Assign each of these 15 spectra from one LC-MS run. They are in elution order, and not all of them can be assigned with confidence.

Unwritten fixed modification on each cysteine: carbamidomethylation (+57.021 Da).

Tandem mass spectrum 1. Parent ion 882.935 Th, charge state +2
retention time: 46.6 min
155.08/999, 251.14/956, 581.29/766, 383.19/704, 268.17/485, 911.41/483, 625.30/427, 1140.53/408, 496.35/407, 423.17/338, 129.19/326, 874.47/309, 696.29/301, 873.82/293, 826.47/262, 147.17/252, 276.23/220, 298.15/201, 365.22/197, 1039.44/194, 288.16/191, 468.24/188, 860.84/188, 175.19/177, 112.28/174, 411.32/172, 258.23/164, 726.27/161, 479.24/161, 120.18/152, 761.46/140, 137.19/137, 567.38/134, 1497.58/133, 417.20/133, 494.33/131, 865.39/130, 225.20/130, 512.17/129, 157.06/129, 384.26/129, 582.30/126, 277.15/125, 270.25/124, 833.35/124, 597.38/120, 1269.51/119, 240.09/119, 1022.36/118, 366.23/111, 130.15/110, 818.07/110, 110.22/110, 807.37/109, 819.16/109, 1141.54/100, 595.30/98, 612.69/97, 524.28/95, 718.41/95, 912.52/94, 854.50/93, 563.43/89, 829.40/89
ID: [Delta:H(2)C(2)]-LKDLETQSQDGTFEK, probability 0.85; else anything else, probability 0.15
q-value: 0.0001; Order not shown by the fragments: L1-K2, S8-Q9
Ions assigned: 120.18 -> imm. F; 129.19 -> y1-H2O; 147.17 -> y1; 240.09 -> a2; 251.14 -> b2-NH3; 258.23 -> y2-H2O; 268.17 -> b2; 276.23 -> y2; 365.22 -> b3-H2O; 383.19 -> b3; 384.26 -> b3 isotope; 423.17 -> y3; 468.24 -> a4; 479.24 -> b4-NH3; 496.35 -> b4; 524.28 -> y4; 581.29 -> y5; 582.30 -> y5 isotope; 597.38 -> a5; 625.30 -> b5; 696.29 -> y6; 726.27 -> b6; 807.37 -> y7-NH3; 826.47 -> a7; 854.50 -> b7; 873.82 -> parent-H2O^2+; 911.41 -> y8; 912.52 -> y8 isotope; 1039.44 -> y9; 1140.53 -> y10; 1141.54 -> y10 isotope; 1269.51 -> y11; 1497.58 -> y13

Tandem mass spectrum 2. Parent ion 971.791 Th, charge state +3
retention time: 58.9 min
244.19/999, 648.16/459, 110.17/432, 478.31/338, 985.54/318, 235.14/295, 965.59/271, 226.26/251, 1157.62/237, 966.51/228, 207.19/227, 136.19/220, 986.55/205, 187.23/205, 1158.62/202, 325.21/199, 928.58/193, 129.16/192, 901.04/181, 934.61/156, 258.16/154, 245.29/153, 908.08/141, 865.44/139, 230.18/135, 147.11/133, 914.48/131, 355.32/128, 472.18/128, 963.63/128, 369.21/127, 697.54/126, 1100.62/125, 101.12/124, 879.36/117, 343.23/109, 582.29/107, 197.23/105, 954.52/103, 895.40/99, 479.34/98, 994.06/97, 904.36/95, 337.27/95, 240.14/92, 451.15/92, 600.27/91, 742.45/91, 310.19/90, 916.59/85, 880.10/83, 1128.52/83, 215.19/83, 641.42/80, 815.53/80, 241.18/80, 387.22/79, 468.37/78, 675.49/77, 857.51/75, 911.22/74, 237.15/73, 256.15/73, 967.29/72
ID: LTQEQMDNFRQEVHGN[Deamidated]GLSSYPHPK, probability 0.90
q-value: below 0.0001; Order not shown by the fragments: L1-T2, M6-E12, P22-H23
Ions assigned: 110.17 -> imm. H; 129.16 -> y1-H2O; 136.19 -> imm. Y; 147.11 -> y1; 187.23 -> a2; 197.23 -> b2-H2O; 215.19 -> b2; 244.19 -> y2; 325.21 -> b3-H2O; 343.23 -> b3; 472.18 -> b4; 478.31 -> y4; 479.34 -> y4 isotope; 582.29 -> b5-H2O; 600.27 -> b5; 641.42 -> y5; 648.16 -> y12^2+; 697.54 -> y13^2+; 815.53 -> y7; 928.58 -> y8; 985.54 -> y9; 986.55 -> y9 isotope; 1100.62 -> y10; 1157.62 -> y11; 1158.62 -> y11 isotope

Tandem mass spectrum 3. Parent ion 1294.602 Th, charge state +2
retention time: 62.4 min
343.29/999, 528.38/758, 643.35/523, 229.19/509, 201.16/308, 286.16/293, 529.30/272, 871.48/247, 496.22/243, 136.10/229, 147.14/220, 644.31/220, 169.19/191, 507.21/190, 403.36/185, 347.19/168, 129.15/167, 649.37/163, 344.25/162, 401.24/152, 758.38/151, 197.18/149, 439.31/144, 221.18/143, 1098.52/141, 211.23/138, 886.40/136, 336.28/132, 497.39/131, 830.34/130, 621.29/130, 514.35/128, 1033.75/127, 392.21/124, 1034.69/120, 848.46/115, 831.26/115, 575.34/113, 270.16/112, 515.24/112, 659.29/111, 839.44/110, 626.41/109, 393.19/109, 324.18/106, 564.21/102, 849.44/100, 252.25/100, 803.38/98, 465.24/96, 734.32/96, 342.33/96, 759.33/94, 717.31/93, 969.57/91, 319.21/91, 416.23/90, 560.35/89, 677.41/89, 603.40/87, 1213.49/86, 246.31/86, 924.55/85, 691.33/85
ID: EVIDGYGNPATFYQM[Oxidation]QDN[Deamidated]GKPVK, probability 0.95
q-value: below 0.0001; Order not shown by the fragments: E1-V2, D4-G5, P9-M15, G19-K20
Ions assigned: 129.15 -> y1-H2O; 136.10 -> imm. Y; 147.14 -> y1; 201.16 -> a2; 229.19 -> b2; 246.31 -> y2; 324.18 -> b3-H2O; 342.33 -> b3; 343.29 -> y3; 439.31 -> b4-H2O; 496.22 -> b5-H2O; 514.35 -> b5; 528.38 -> y5; 529.30 -> y5 isotope; 626.41 -> y6-NH3; 643.35 -> y6; 644.31 -> y6 isotope; 649.37 -> a6; 659.29 -> b6-H2O; 677.41 -> b6; 734.32 -> b7; 758.38 -> y7; 759.33 -> y7 isotope; 830.34 -> b8-H2O; 848.46 -> b8; 886.40 -> y8

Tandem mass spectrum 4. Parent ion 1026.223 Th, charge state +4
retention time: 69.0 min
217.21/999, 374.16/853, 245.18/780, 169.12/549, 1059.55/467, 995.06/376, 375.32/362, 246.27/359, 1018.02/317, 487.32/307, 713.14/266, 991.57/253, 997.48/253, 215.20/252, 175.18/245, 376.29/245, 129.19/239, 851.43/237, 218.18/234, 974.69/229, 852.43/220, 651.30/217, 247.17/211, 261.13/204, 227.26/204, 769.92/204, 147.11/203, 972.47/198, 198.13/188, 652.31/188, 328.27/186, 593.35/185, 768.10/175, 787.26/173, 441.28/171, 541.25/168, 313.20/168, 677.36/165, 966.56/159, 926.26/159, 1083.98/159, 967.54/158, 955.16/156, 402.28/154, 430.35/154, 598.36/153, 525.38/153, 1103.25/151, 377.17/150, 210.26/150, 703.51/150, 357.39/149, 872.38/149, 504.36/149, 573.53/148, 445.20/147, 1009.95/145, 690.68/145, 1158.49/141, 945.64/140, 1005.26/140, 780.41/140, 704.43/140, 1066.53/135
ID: LMEIAQQQHAQQQAGSADASANNAKDDDVVDAEFEEVK at M+1, probability 0.30; else LMEIAQQQHAQQQAGSADASANN[Deamidated]AKDDDVVDAEFEEVK, probability 0.15; else LMEIAQQQHAQQQAGSADASAN[Deamidated]NAKDDDVVDAEFEEVK, probability 0.15; else anything else, probability 0.40
Ions assigned for the first candidate: 129.19 -> y1-H2O; 147.11 -> y1; 217.21 -> a2; 227.26 -> b2-H2O; 245.18 -> b2; 246.27 -> y2; 374.16 -> b3; 487.32 -> b4; 504.36 -> y4; 651.30 -> y5; 768.10 -> b13^2+; 780.41 -> y6; 851.43 -> y7; 966.56 -> y8; 995.06 -> b19-H2O^2+

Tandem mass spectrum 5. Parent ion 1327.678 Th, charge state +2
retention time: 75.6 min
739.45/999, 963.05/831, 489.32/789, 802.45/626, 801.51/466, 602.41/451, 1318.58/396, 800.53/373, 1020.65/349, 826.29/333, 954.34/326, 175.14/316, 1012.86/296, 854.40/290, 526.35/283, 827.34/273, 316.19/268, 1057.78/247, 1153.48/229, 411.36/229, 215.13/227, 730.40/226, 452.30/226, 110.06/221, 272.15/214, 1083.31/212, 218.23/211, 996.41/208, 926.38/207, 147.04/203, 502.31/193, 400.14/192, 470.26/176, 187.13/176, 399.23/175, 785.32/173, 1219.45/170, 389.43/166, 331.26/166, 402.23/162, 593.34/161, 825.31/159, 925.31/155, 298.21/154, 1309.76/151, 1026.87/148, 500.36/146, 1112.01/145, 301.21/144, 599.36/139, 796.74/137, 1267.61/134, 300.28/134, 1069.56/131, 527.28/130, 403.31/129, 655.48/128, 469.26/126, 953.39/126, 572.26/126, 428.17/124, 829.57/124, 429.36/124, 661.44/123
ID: TLTIADN[Deamidated]GVGMNRDEVIDHLGTIAK, probability 0.98
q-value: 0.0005; Order not shown by the fragments: T1-L2, I4-A5, G8-I17
Ions assigned: 110.06 -> imm. H; 147.04 -> y1; 187.13 -> a2; 215.13 -> b2; 218.23 -> y2; 298.21 -> b3-H2O; 316.19 -> b3; 331.26 -> y3; 411.36 -> b4-H2O; 489.32 -> y5; 500.36 -> b5; 602.41 -> y6; 730.40 -> b7; 739.45 -> y7; 854.40 -> y8; 926.38 -> b10-NH3; 963.05 -> y18^2+; 1020.65 -> y19^2+; 1112.01 -> b21^2+; 1318.58 -> parent-H2O^2+

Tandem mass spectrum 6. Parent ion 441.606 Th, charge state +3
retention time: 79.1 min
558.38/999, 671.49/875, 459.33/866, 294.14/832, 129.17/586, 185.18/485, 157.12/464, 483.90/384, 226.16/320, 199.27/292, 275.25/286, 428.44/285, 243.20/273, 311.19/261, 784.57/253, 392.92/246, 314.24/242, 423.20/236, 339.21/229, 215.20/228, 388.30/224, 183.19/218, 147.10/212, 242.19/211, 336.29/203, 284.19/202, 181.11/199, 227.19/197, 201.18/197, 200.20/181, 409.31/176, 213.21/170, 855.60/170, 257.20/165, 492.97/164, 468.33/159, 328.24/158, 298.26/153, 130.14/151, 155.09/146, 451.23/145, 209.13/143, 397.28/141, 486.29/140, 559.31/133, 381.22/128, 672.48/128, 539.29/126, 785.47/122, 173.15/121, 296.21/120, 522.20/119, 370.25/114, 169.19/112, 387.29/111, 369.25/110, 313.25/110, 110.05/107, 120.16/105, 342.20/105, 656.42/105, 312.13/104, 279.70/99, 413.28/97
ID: E[Dehydrated]NLEALLVALKK, probability 0.60; else ENLE[Dehydrated]ALLVALKK, probability 0.30
Ions assigned for the first candidate: 129.17 -> y1-H2O; 147.10 -> y1; 226.16 -> b2; 257.20 -> y2-H2O; 275.25 -> y2; 311.19 -> a3; 336.29 -> y6^2+; 339.21 -> b3; 370.25 -> y3-H2O; 388.30 -> y3; 392.92 -> y7^2+; 428.44 -> y8^2+; 451.23 -> b4-NH3; 459.33 -> y4; 468.33 -> b9^2+ or b4; 483.90 -> y9-H2O^2+; 492.97 -> y9^2+; 522.20 -> b5-NH3; 539.29 -> b5; 558.38 -> y5; 559.31 -> y5 isotope; 671.49 -> y6; 672.48 -> y6 isotope; 784.57 -> y7; 785.47 -> y7 isotope; 855.60 -> y8

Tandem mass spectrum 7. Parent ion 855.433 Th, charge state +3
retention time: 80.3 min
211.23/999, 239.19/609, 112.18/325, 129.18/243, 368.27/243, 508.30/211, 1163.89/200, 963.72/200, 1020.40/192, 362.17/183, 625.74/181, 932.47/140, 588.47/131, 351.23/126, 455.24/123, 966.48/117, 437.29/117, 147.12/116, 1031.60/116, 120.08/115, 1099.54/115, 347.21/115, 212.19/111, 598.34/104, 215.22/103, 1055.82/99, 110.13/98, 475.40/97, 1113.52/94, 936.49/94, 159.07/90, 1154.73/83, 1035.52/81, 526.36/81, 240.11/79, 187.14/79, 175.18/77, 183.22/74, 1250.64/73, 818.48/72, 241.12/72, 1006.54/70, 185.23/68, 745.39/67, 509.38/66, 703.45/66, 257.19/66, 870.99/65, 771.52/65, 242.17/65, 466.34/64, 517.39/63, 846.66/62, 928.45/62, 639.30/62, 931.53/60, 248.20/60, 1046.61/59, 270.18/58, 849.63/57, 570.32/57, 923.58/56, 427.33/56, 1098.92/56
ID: [Delta:H(2)C(2)]-VLESAIANAEHNDGADIDDLKVTK, probability 0.85; else anything else, probability 0.15
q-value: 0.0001; Order not shown by the fragments: V1-L2, A7-N8, A9-A15
Ions assigned: 110.13 -> imm. H; 120.08 -> b2^2+; 129.18 -> y1-H2O; 147.12 -> y1; 211.23 -> a2; 239.19 -> b2; 248.20 -> y2; 347.21 -> y3; 351.23 -> b3-NH3; 368.27 -> b3; 427.33 -> a4; 437.29 -> b4-H2O; 455.24 -> b4; 466.34 -> y8^2+; 475.40 -> y4; 508.30 -> b5-H2O; 509.38 -> b5-H2O isotope; 526.36 -> b5; 570.32 -> y5-H2O; 588.47 -> y5; 639.30 -> b6; 703.45 -> y6; 818.48 -> y7; 849.63 -> parent-H2O^3+; 870.99 -> y16^2+; 963.72 -> y18^2+; 1006.54 -> b10-H2O; 1020.40 -> y19^2+; 1046.61 -> y9; 1055.82 -> y20^2+; 1098.92 -> y21^2+; 1154.73 -> y22-H2O^2+; 1163.89 -> y22^2+

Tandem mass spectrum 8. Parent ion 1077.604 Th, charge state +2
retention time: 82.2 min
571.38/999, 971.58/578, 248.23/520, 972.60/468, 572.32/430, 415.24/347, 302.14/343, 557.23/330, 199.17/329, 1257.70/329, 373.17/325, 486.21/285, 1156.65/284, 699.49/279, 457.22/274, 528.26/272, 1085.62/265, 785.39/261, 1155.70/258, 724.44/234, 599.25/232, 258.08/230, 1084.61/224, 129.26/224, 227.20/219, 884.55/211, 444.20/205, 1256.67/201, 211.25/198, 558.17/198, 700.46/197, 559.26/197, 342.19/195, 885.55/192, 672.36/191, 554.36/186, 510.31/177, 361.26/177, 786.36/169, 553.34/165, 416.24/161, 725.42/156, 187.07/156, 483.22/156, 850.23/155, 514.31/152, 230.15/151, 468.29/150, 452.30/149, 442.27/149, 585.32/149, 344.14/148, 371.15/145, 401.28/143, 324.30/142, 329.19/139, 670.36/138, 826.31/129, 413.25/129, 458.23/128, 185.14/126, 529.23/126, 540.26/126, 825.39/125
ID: LLDN[Deamidated]AAADLTAISGQKPLITK, probability 0.98
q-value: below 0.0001; Order not shown by the fragments: G14-Q15, P17-L18, T20-K21
Ions assigned: 199.17 -> a2; 227.20 -> b2; 230.15 -> y2-H2O; 248.23 -> y2; 342.19 -> b3; 361.26 -> y3; 457.22 -> b4; 510.31 -> b5-H2O; 528.26 -> b5; 529.23 -> b5 isotope; 553.34 -> y5-H2O; 554.36 -> y5-NH3; 571.38 -> y5; 572.32 -> y5 isotope; 599.25 -> b6; 670.36 -> b7; 699.49 -> y6; 785.39 -> b8; 786.36 -> b8 isotope; 884.55 -> y8; 971.58 -> y9; 1084.61 -> y10; 1155.70 -> y11; 1256.67 -> y12

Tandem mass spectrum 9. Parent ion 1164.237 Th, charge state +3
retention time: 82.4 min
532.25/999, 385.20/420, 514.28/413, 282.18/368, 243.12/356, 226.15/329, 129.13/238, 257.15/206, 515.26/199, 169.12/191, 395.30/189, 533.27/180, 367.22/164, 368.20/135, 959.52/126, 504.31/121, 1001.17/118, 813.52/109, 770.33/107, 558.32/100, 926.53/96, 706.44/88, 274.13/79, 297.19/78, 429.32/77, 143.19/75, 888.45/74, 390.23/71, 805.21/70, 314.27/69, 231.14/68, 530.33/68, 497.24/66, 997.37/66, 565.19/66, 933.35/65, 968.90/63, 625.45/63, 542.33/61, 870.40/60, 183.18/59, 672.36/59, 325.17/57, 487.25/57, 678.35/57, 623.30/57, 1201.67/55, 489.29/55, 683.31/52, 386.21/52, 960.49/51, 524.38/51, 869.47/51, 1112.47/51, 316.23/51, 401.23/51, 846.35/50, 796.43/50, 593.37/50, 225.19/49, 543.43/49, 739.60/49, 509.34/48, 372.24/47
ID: AANKFPAIIYGGSEAPIAIELDHDQVM[Oxidation]NM[Dioxidation]QAK, probability 0.85; else anything else, probability 0.15
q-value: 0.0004; Order not shown by the fragments: P6-I8, G11-A15, P16-D22, M29-K32
Ions assigned: 129.13 -> y1-H2O or b3^2+; 143.19 -> b2; 257.15 -> b3; 367.22 -> b4-H2O; 385.20 -> b4; 386.21 -> b4 isotope; 504.31 -> a5; 509.34 -> y4; 514.28 -> b5-H2O; 532.25 -> b5; 533.27 -> b5 isotope; 623.30 -> y5; 625.45 -> y10^2+; 672.36 -> a7; 770.33 -> y6; 796.43 -> b8-NH3; 813.52 -> b8; 869.47 -> y7; 926.53 -> b9; 997.37 -> y8; 1001.17 -> y17^2+; 1112.47 -> y9; 1201.67 -> y22^2+

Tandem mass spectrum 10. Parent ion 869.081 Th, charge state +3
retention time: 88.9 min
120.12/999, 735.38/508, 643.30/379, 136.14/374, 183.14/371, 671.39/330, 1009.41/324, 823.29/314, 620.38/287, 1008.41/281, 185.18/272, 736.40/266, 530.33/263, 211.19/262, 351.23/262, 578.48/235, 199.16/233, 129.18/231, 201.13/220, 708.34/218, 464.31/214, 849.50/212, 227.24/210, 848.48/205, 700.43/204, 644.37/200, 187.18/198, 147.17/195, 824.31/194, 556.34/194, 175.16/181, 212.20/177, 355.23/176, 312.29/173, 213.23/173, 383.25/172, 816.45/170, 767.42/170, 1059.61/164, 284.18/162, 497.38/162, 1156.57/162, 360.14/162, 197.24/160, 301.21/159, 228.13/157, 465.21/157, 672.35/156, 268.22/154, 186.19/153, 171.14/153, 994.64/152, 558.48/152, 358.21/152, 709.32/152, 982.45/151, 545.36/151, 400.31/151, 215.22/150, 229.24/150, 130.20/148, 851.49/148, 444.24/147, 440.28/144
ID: DRGDTYN[Deamidated]GQFFTSGPLIDGVLGM[Oxidation]K, probability 0.85; else anything else, probability 0.15
Order not shown by the fragments: D1-D4, T5-Y6, N7-Q9, F11-S13, G14-L16, G19-V20
Ions assigned: 120.12 -> imm. F; 136.14 -> imm. Y; 147.17 -> y1; 301.21 -> a3; 351.23 -> y3; 444.24 -> b4; 464.31 -> y4; 545.36 -> b5 or y5-H2O; 558.48 -> y11^2+; 578.48 -> b10^2+; 620.38 -> y6; 708.34 -> b6; 735.38 -> y7; 736.40 -> y7 isotope; 823.29 -> b7 or b15^2+; 848.48 -> y8; 1008.41 -> b9; 1156.57 -> b22^2+

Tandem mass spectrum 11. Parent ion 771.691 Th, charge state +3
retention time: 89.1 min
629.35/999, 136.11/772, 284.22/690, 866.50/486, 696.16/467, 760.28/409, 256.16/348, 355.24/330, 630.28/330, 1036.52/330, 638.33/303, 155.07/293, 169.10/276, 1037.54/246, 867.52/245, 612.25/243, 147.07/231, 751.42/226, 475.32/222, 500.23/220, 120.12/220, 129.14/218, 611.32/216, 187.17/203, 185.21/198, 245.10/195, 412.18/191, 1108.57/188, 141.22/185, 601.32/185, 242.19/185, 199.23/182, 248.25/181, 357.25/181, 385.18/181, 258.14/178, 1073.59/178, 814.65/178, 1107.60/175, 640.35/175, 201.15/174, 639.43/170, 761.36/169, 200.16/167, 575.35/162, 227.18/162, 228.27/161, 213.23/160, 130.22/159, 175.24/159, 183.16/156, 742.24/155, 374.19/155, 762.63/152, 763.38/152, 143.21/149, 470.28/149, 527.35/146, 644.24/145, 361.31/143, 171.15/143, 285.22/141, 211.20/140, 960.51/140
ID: [Acetyl]-VNEDEMYPGEAGIDIYNLTK, probability 0.90
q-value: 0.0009; Order not shown by the fragments: V1-N2, P8-E10, G12-I13
Ions assigned: 129.14 -> y1-H2O; 136.11 -> imm. Y; 147.07 -> y1; 248.25 -> y2; 256.16 -> b2; 357.25 -> a3; 361.31 -> y3; 385.18 -> b3; 475.32 -> y4; 500.23 -> b4; 612.25 -> b5-NH3; 629.35 -> b5; 630.28 -> b5 isotope; 638.33 -> y5; 696.16 -> y13^2+; 742.24 -> b6-H2O; 751.42 -> y6; 760.28 -> b6; 761.36 -> b6 isotope; 866.50 -> y7; 867.52 -> y7 isotope; 1036.52 -> y9; 1037.54 -> y9 isotope; 1107.60 -> y10

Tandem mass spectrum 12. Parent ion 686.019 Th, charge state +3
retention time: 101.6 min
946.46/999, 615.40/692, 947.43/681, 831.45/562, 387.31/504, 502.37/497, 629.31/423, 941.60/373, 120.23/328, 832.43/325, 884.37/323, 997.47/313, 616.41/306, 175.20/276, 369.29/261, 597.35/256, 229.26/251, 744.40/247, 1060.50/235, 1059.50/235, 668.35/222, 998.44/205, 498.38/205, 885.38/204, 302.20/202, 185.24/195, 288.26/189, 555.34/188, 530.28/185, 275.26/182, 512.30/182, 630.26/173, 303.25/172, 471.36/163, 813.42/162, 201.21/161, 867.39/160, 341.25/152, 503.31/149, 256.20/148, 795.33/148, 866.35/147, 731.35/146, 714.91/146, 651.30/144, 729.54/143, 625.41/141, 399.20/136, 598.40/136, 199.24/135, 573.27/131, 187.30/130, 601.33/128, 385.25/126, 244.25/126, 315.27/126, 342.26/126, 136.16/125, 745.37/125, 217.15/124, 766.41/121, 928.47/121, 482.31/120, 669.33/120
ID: AN[Deamidated]DIDVPSALIDSEIDVLR, probability 0.98
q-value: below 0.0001; Order not shown by the fragments: A1-D3, I4-V6, P7-A9
Ions assigned: 175.20 -> y1; 288.26 -> y2; 302.20 -> b3; 369.29 -> y3-H2O; 387.31 -> y3; 502.37 -> y4; 503.31 -> y4 isotope; 530.28 -> b5 or y9^2+; 597.35 -> y5-H2O; 601.33 -> a6; 615.40 -> y5; 616.41 -> y5 isotope; 629.31 -> b6; 630.26 -> b6 isotope; 744.40 -> y6; 745.37 -> y6 isotope; 795.33 -> b8-H2O; 813.42 -> b8 or y7-H2O; 831.45 -> y7; 832.43 -> y7 isotope; 866.35 -> b9-H2O; 884.37 -> b9; 885.38 -> b9 isotope; 928.47 -> y8-H2O; 941.60 -> b18^2+; 946.46 -> y8; 947.43 -> y8 isotope; 997.47 -> b10; 998.44 -> b10 isotope; 1059.50 -> y9

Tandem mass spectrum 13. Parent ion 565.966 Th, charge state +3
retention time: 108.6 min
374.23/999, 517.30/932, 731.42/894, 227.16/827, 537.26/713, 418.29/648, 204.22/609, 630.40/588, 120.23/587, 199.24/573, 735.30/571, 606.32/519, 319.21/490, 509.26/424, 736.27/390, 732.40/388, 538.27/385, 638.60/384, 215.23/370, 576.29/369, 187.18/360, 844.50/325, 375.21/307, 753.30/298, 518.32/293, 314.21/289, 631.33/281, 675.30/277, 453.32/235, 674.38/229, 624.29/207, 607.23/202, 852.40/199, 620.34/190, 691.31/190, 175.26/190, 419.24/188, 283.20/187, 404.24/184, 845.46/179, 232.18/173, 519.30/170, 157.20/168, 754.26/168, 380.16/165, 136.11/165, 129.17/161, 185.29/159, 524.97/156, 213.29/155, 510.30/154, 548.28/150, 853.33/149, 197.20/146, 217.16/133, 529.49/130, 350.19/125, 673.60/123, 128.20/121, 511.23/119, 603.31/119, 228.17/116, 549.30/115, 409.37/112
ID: [Delta:H(2)C(2)]-AEFYSEVLTLVVDGK, probability 0.60; else [Delta:H(2)C(2)]-AEFYSEVLTIVVDGK, probability 0.30
Ions assigned for the first candidate: 120.23 -> imm. F; 129.17 -> y1-H2O; 136.11 -> imm. Y; 204.22 -> y2; 227.16 -> b2; 319.21 -> y3; 374.23 -> b3; 375.21 -> b3 isotope; 418.29 -> y4; 419.24 -> y4 isotope; 517.30 -> y5; 518.32 -> y5 isotope; 524.97 -> b9-H2O^2+; 537.26 -> b4; 606.32 -> b5-H2O; 607.23 -> b5-H2O isotope; 624.29 -> b5; 630.40 -> y6; 631.33 -> y6 isotope; 731.42 -> y7; 732.40 -> y7 isotope; 735.30 -> y13^2+ or b6-H2O; 753.30 -> b6; 754.26 -> b6 isotope; 844.50 -> y8; 845.46 -> y8 isotope; 852.40 -> b7

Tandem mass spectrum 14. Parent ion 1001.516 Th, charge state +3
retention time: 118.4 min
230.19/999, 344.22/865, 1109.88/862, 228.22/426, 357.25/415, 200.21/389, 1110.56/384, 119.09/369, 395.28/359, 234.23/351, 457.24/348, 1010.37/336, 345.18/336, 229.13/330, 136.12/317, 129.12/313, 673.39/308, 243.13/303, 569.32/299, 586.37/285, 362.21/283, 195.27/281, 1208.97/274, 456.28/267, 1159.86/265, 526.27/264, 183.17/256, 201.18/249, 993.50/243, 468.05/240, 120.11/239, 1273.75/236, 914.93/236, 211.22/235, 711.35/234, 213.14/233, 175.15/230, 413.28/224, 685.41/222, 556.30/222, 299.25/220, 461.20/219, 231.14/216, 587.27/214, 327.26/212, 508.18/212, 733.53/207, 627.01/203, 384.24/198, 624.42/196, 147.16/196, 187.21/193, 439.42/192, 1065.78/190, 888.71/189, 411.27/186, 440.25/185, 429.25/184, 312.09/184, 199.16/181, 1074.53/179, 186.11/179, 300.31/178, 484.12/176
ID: TQNLEVVAQYQ[Deamidated]FDFGLRPAISYVQSK, probability 0.50; else TQNLEVVAQ[Deamidated]YQFDFGLRPAISYVQSK, probability 0.30; else anything else, probability 0.20
Ions assigned for the first candidate: 120.11 -> imm. F; 129.12 -> y1-H2O; 136.12 -> imm. Y; 147.16 -> y1; 213.14 -> b2-NH3; 230.19 -> b2; 234.23 -> y2; 327.26 -> b3-NH3; 344.22 -> b3; 362.21 -> y3; 457.24 -> b4; 461.20 -> y4; 569.32 -> b5-NH3; 586.37 -> b5; 624.42 -> y5; 685.41 -> b6; 711.35 -> y6; 733.53 -> y13^2+; 1010.37 -> y17^2+; 1065.78 -> y18-H2O^2+; 1074.53 -> y18^2+; 1109.88 -> y19^2+; 1159.86 -> y20^2+; 1273.75 -> y22^2+

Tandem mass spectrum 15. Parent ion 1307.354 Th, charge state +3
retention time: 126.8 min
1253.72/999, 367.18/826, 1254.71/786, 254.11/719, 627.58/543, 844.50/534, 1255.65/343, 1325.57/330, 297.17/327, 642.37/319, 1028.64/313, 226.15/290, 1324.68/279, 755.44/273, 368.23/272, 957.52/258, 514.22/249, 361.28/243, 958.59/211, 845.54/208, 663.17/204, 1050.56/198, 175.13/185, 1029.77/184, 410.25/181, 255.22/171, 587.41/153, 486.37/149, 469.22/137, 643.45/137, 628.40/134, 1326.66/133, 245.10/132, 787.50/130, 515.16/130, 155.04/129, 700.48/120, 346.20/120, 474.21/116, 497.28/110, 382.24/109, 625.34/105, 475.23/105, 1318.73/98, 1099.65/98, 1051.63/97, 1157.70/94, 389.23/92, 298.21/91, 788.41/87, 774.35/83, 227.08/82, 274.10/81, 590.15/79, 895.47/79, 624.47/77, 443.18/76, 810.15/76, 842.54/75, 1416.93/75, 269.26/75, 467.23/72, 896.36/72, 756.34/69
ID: [Delta:H(2)C(2)]-LNLFQLSAHPGIVQEGYDETDEIAPGAALGSLLLSVR, probability 0.85; else anything else, probability 0.15
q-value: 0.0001; Source protein: Putative major capsid protein (SPN3US_0075, G5DEG8); Order not shown by the fragments: L1-N2, A8-H9, P10-V13, Q14-I23, P25-G26
Ions assigned: 175.13 -> y1; 226.15 -> a2; 254.11 -> b2; 274.10 -> y2; 361.28 -> y3; 367.18 -> b3; 368.23 -> b3 isotope; 474.21 -> y4; 497.28 -> b4-NH3; 514.22 -> b4; 587.41 -> y5; 624.47 -> b5-H2O; 625.34 -> b5-NH3; 627.58 -> y13^2+; 642.37 -> b5; 643.45 -> b5 isotope; 663.17 -> y14^2+; 700.48 -> y6; 755.44 -> b6; 756.34 -> b6 isotope; 787.50 -> y7; 842.54 -> b7; 844.50 -> y8; 845.54 -> y8 isotope; 895.47 -> b8-H2O; 957.52 -> y9; 1028.64 -> y10; 1029.77 -> y10 isotope; 1050.56 -> b9; 1051.63 -> b9 isotope; 1099.65 -> y11; 1253.72 -> y13; 1254.71 -> y13 isotope; 1324.68 -> y14; 1325.57 -> b24-H2O^2+ or b24-NH3^2+; 1416.93 -> b13

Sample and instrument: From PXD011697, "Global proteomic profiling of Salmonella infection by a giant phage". Organism(s): Salmonella phage SPN3US. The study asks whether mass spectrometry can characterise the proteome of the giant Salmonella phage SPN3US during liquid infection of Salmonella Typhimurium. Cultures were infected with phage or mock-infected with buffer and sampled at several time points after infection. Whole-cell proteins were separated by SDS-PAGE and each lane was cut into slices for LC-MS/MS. Experimental condition: material: cells; medium: M9CA medium with glucose. Protease used: trypsin. Instrument used: Orbitrap Fusion Lumos. Fragment tolerance: 0.5 m/z.